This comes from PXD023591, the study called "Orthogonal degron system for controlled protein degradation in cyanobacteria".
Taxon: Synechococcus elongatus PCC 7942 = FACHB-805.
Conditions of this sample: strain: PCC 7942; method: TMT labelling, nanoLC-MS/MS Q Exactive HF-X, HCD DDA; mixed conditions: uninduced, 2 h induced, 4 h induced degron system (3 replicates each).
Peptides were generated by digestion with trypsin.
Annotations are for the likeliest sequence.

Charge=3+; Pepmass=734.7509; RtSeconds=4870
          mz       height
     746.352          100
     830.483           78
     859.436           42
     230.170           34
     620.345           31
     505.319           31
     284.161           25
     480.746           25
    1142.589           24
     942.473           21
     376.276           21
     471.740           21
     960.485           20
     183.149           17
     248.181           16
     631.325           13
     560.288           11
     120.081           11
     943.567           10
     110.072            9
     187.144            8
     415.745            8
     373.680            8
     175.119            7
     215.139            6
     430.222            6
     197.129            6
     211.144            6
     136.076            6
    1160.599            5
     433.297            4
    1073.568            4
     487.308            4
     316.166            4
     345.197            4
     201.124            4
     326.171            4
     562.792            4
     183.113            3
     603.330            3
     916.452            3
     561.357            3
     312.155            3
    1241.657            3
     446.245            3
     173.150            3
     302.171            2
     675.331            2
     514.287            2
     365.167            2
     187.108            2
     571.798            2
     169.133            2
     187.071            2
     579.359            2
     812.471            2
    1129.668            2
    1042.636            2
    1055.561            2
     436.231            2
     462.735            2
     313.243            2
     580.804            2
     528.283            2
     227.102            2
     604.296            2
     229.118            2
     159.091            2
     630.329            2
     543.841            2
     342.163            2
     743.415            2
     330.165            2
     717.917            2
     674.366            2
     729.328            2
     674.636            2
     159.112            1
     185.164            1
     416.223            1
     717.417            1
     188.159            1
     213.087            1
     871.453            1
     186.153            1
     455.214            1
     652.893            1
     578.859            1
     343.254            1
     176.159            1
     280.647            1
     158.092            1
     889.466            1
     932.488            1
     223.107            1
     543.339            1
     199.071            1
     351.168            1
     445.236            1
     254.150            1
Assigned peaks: 159.112 is internal-SV-CO | 183.113 is internal-LS-H2O | 183.149 is internal-LP-CO | 187.071 is internal-AD | 187.108 is internal-SV | 187.144 is internal-IT-CO | 197.129 is internal-IT-H2O | 201.124 is internal-LS | 211.144 is internal-LP | 215.139 is internal-IT | 229.118 is internal-DI | 230.170 is cleaved tag | 284.161 is internal-TLS-H2O | 302.171 is internal-TLS | 312.155 is internal-DIT-H2O | 326.171 is internal-PID | 330.165 is internal-DIT | 345.197 is b1 | 376.276 is y1 | 415.745 is y5++ | 446.245 is b2 | 455.214 is internal-PIDE | 487.308 is y2-H2O | 505.319 is y2 | 560.288 is b3 | 603.330 is a4 | 620.345 is y3 | 631.325 is b4 | 729.328 is b5-NH3 | 746.352 is b5 | 812.471 is y5-H2O | 830.483 is y5 | 859.436 is b6 | 932.488 is a7 | 942.473 is b7-H2O | 943.567 is y6 | 960.485 is b7 | 1042.636 is y7 | 1055.561 is b8-H2O | 1073.568 is b8 | 1129.668 is y8 | 1142.589 is b9-H2O | 1160.599 is b9 | 1241.657 is b10-H2O
First choice: [TMT6plex]-DTNADITLSVLPIDEK[TMT6plex]
Est. probability: 99%
Mods: a TMT 6/10/11-plex tag on the N-terminus and a TMT 6/10/11-plex tag on K16 | Elemental formula: C91[13C]8H166N20[15N]2O33 | Calculated mass: 2201.2197 Da | Matched intensity: 75% | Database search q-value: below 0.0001 | Observed mass: 2201.231 Da | Order taken from the database: P12-I13